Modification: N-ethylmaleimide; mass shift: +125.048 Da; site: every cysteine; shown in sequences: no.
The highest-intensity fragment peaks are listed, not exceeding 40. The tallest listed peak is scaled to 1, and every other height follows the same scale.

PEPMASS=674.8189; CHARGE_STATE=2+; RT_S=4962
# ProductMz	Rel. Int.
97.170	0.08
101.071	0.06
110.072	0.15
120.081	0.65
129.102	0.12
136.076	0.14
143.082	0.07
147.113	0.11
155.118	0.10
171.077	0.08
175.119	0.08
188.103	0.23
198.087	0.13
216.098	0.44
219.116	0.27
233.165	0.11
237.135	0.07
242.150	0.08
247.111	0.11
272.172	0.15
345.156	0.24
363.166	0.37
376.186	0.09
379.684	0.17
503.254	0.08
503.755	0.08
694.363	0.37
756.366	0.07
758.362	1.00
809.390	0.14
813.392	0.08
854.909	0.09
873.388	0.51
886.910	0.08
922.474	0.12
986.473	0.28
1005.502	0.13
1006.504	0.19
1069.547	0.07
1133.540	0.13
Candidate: NTFIDPQNM[+15.9949]PR
Probability correct: 99%
Modified residues: oxidation on M9
Formula: C57H89N17O19S
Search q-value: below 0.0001
Source protein: Sterile20-like kinase, isoform B (Slik, Q9W179)
Measured neutral mass: 1347.623 Da
Stretches of unproven order: N1-T2, P6-M9
Peak assignments:
101.071,imm(Q)
120.081,imm(F)
175.119,y1
188.103,a2
198.087,b2-H2O
216.098,b2
272.172,y2
345.156,b3-H2O
363.166,b3
376.186,int FID
379.684,y6++
694.363,y6-CH4SO
758.362,y6
809.390,y7-CH4SO
873.388,y7
922.474,y8-CH4SO
986.473,y8
1069.547,y9-CH4SO
1133.540,y9

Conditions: Source species: Drosophila melanogaster. Sample conditions: strain: S2R+; material: cells; genotype: control knockdown (lacZ dsRNA). The enzyme used for digestion was trypsin. Instrument and fragmentation method: Q Exactive Plus, HCD.